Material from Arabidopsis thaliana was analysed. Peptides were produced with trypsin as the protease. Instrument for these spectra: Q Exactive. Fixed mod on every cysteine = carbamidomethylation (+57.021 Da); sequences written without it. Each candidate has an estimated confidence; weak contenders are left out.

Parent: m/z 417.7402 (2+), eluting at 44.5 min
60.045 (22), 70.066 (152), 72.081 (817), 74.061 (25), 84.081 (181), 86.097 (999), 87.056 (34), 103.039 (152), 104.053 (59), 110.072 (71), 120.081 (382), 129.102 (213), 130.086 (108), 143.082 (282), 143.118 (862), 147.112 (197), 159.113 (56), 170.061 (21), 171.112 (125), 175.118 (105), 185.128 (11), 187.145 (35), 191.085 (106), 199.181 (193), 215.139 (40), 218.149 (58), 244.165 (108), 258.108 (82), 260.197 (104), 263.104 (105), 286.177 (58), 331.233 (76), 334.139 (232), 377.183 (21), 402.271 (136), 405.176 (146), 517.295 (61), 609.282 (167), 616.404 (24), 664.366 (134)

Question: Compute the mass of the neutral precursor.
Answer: It comes to 833.466 Da, via (m/z − 1.00728) × 2.

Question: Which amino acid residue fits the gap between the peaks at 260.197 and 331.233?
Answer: The separation is 71.036, consistent with alanine (A) at residue mass 71.037.

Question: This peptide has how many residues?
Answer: Number of residues: 8.

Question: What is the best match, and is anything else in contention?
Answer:
  AVFDAAIK - 99%

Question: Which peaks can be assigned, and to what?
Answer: y1 (147.112) | y2 (260.197) | y3 (331.233) | y4 (402.271) | y5 (517.295) | y6 (664.366) | b2 (171.112) | y1-H2O (129.102) | y1-NH3 (130.086) | a2 (143.118) | AA internal (143.082) | AI internal (185.128) | DAA internal (258.108) | FD internal (263.104) | FDA internal (334.139) | FDAA internal (405.176) | immonium V (72.081) | immonium K-NH3 (84.081) | immonium L/I (86.097) | immonium F (120.081)

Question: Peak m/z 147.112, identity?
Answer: The peak at m/z 147.112 is the ion y1, which here means the last residue (K), charge 1+.